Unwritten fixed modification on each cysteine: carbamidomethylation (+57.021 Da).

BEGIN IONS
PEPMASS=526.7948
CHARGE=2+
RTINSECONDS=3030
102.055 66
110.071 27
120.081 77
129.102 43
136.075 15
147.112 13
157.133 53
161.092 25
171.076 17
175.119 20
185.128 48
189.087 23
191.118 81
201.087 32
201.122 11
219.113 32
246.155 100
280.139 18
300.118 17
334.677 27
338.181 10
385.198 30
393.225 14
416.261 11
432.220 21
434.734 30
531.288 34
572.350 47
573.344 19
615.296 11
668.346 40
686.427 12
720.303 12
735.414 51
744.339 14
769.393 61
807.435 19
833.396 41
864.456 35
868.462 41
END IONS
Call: AIVTHVADAR - very high
Mods: none; Calculated monoisotopic mass: 1051.5774 Da; Precursor error: -2.3 ppm; Bonds covered: 7 of 9; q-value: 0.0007; Precursor neutral mass: 1051.575 Da
Fragment matches: y2 at 246.155, y7 at 769.393, a2 at 157.133, b2 at 185.128, y8 at 868.462, y6 at 668.346, y5 at 531.288, y7++ at 385.198, y8++ at 434.734, y6++ at 334.677, immonium H at 110.071, y4 at 432.220, y1 at 175.119, b8 at 807.435, int VT at 201.122, int VTH at 338.181

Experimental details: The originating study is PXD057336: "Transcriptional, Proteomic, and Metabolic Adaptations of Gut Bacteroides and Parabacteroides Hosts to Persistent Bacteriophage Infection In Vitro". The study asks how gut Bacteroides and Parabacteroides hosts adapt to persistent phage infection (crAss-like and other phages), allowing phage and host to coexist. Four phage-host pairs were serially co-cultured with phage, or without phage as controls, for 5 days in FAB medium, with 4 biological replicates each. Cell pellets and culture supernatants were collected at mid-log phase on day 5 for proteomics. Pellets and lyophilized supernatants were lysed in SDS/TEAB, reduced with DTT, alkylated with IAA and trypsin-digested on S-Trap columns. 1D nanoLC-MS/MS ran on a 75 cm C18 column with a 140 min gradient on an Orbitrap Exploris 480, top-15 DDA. Proteolysis: trypsin. MS2 spectra: HCD, acquired on Orbitrap Exploris 480.